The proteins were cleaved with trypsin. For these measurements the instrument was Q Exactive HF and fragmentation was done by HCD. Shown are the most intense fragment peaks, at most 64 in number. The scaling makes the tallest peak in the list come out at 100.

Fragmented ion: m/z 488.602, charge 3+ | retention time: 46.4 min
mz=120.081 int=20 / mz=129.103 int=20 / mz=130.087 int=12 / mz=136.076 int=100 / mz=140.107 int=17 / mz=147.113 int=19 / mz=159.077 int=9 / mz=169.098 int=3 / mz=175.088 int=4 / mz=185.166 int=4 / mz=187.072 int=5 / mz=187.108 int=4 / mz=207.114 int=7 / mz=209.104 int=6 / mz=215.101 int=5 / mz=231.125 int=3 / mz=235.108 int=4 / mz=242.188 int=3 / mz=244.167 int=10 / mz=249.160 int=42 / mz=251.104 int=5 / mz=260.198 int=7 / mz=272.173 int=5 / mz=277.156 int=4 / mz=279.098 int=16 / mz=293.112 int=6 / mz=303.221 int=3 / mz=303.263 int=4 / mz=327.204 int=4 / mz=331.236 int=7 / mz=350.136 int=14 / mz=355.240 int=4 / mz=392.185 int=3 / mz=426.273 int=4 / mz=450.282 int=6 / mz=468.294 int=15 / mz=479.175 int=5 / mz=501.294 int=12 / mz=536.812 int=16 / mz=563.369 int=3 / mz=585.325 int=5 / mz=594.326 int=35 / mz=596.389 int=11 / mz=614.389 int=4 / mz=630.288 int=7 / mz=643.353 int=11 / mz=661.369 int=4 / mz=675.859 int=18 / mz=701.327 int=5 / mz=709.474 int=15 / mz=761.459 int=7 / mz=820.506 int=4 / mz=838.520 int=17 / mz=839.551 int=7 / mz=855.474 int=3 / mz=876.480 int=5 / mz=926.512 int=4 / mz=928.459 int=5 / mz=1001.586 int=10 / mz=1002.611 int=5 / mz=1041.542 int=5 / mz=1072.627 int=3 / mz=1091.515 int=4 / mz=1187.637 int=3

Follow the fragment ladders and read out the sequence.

The precursor is at m/z 488.602, its charge is 3+, and its neutral mass is 1462.784 Da.

From the C-terminus, the y series, with water plus one proton (19.018) as its origin:
y1 147.113: +128.095 = K
y2 260.198: +113.085 = L/I
y3 331.236: +71.038 = A
y4 468.294: +137.058 = H
y5 596.389: +128.095 = K
y6 709.474: +113.085 = L/I
y7 838.520: +129.046 = E
y8 1001.586: +163.066 = Y
y9 1072.627: +71.041 = A
y10 1187.637: +115.010 = D
Last y ion to whole peptide (MH+): 276.15 = a gap that may be L/I + Y (this step gives no order)

Series: b; read from: N-terminus; start: a proton (1.007):
b2 277.156: +276.149 = a gap that may be L/I + Y (this step gives no order)
b3 392.185: +115.029 = D

So far the sequence reads [gap 276.149]DAYELKHALK, with masses in place of the unread parts. L = Leu or Ile.

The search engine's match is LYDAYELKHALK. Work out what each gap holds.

276.149: LY, 276.147 by calculation
Whole peptide: calculated 1462.782 Da, measured 1462.784.

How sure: high
What each peak is: y1-H2O = 129.103; y1-NH3 = 130.087; imm(Y) = 136.076; y1 = 147.113; int(DA-CO) = 159.077; int(DA) = 187.072; int(AY-CO) = 207.114; int(HA) = 209.104; int(AY) = 235.108; y2-H2O = 242.188; a2 = 249.160; int(YD-CO) = 251.104; y2 = 260.198; b2 = 277.156; int(YD) = 279.098; int(YE) = 293.112; y3 = 331.236; int(YDA) = 350.136; y6++ = 355.240; b3 = 392.185; y4-H2O = 450.282; y4 = 468.294; y8++ = 501.294; y9++ = 536.812; y10-H2O++ = 585.325; y10++ = 594.326; y5 = 596.389; y11++ = 675.859; y6 = 709.474; y7-H2O = 820.506; y7 = 838.520; y8 = 1001.586; y9 = 1072.627; y10 = 1187.637